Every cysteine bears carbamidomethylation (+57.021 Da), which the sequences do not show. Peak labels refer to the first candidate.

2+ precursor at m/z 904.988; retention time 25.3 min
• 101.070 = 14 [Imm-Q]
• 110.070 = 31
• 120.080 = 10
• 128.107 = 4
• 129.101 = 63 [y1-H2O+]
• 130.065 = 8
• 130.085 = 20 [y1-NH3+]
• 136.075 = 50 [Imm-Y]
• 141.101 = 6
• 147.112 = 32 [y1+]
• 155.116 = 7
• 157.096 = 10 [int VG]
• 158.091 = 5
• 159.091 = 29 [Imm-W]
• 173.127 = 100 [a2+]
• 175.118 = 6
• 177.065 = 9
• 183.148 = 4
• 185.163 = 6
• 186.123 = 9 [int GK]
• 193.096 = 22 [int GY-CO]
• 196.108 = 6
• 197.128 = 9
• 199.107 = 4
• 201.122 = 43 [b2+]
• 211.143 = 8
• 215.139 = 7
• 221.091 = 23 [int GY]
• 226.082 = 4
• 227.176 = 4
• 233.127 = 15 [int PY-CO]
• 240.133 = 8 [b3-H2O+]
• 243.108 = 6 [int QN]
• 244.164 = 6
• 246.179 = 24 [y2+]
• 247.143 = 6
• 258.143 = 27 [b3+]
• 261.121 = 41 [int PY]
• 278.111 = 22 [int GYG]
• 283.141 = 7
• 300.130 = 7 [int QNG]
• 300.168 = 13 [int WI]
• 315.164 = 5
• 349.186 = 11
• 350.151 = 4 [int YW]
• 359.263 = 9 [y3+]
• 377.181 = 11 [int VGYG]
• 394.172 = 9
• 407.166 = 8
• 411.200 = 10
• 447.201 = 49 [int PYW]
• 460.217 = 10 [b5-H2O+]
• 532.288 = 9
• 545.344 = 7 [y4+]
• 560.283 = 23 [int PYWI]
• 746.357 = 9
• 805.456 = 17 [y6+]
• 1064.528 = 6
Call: TVGYGVQNGKPYWIVK - very likely, 90%
Monoisotopic mass: 1807.9621 Da | Bond coverage: 7 of 15 | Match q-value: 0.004 | Precursor neutral mass: 1807.961 Da | Specificity: one end was not made by the enzyme | Stretches of unproven order: T1-V2, Y4-K10, P11-Y12

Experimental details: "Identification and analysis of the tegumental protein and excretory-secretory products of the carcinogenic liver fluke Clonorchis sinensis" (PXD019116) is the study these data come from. The study's record names Rattus norvegicus and Clonorchis sinensis. Proteome characterisation of adult Clonorchis sinensis liver flukes, a carcinogenic parasite, to find excretory-secretory products, tegument proteins and outer surface proteins. Three fractions were each analysed once: 6-h culture supernatant, sequentially extracted tegument, and surface-biotinylated proteins purified by streptavidin. Sample conditions: time: adult stage. Protease for the digest: trypsin. Instrument of acquisition: LTQ Orbitrap Elite.